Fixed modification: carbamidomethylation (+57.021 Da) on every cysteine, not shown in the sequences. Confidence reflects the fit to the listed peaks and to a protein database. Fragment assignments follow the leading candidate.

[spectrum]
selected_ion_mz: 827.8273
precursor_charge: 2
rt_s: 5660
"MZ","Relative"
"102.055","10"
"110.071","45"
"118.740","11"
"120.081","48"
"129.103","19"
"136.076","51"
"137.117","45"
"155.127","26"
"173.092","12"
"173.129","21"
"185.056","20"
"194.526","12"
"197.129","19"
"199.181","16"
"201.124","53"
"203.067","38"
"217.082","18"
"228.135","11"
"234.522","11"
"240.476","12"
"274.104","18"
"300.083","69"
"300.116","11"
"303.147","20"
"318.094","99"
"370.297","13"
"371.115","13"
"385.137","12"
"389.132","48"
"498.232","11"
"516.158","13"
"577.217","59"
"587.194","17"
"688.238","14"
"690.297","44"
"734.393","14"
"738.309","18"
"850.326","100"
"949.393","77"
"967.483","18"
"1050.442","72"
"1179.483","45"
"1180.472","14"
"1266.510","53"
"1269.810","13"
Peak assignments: y2 303.147 | y4 577.217 | y5 690.297 | y6 850.326 | y7 949.393 | y8 1050.442 | y9 1179.483 | y10 1266.510 | b2 203.067 | b3 318.094 | b4 389.132 | b2-H2O 185.056 | b3-H2O 300.083 | b4-H2O 371.115 | b6-H2O 587.194 | b7-H2O 688.238 | int(TV-CO) 173.129 | int(TV) 201.124 | int(SE) 217.082 | Imm-E 102.055 | Imm-H 110.071 | Imm-F 120.081
First choice: DSDASETVCLCNHF
Certainty: secure
Mass error: +0.1 ppm | Cleavages seen: 10 of 13 | From protein: Adhesion G-protein coupled receptor G6 (ADGRG6, Q86SQ4) | Location: 827-840 | Species: Homo sapiens | Measured neutral mass: 1653.640 Da

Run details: The specimen is from Homo sapiens. Fragment ions were generated by HCD.